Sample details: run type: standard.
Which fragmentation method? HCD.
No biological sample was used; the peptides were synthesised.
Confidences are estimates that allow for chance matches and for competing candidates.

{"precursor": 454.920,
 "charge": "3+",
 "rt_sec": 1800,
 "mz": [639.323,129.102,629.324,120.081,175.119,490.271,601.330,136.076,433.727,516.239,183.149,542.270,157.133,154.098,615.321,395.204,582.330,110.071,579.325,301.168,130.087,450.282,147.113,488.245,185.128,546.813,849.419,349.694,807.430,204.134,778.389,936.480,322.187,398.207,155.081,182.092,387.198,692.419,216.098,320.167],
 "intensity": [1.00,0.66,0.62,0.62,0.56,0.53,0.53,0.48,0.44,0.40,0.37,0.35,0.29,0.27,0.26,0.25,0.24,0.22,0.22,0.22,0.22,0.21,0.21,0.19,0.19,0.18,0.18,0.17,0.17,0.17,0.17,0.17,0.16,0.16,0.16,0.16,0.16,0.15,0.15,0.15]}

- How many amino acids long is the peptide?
  Residue count: 12.

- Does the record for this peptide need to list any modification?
  No, none.

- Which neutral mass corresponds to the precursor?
  1361.738 Da, found by subtracting 1.00728 from the m/z and multiplying the difference by 3.

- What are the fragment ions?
  175.119 → y1 +R
398.207 → y6 2+
433.727 → y7 2+ +A
490.271 → y8 2+ +I
546.813 → y9 2+ +L
582.330 → y10 2+ +A
615.321 → y5-NH3
778.389 → y6-NH3
849.419 → y7-NH3
182.092 → b2-H2O
387.198 → int. TRE
136.076 → imm. Y

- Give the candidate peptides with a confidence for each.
  1) QAALIAYATRER: 99%